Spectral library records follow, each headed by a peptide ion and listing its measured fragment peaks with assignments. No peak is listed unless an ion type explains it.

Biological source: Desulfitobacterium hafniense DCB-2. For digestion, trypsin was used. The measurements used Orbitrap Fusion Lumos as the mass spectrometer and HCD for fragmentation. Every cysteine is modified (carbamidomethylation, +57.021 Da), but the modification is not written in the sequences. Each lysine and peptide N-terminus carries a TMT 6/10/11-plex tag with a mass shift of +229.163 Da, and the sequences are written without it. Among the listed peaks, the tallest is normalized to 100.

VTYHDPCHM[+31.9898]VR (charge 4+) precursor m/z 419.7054
	110.072 | 100% <imm(H)>
	133.044 | 5% <imm(C(cam))>
	136.077 | 41% <imm(Y)>
	158.093 | 4% <y1-NH3>
	175.120 | 17% <y1>
	225.100 | 2% <internal HD-CO>
	230.097 | 8% <internal PC-CO>
	230.172 | 23% <intact tag>
	235.113 | 17% <internal M[+31.9898]V-CO>
	253.095 | 26% <internal HD>
	257.163 | 2% <y2-NH3>
	258.092 | 5% <internal PC>
	263.108 | 4% <internal M[+31.9898]V>
	270.104 | 2% <internal CH-CO>
	274.189 | 11% <y2>
	287.644 | 8% <y4^2>
	298.099 | 6% <internal CH>
	301.099 | 10% <internal HM[+31.9898]>
	301.132 | 4% <internal YH>
	301.246 | 18% <a1>
	329.241 | 37% <b1>
	359.147 | 4% <y5-NH3^2>
	365.711 | 6% <b4^2>
	367.660 | 6% <y5^2>
	373.120 | 2% <internal DPC>
	402.294 | 7% <a2>
	412.279 | 10% <b2-H2O>
	416.186 | 12% <y6^2>
	423.224 | 19% <b5^2>
	430.289 | 52% <b2>
	437.221 | 32% <y3>
	461.130 | 5% <internal CHM[+31.9898]>
	557.254 | 6% <y4-NH3>
	558.183 | 3% <internal PCHM[+31.9898]>
	565.358 | 17% <a3>
	574.280 | 36% <y4>
	575.343 | 8% <b3-H2O>
	593.353 | 37% <b3>
	717.285 | 4% <y5-NH3>
	730.413 | 2% <b4>
	734.312 | 30% <y5>
	814.339 | 3% <y6-NH3>
	831.365 | 31% <y6>
	845.440 | 8% <b5>
	946.393 | 3% <y7>
Probability correct: 0.90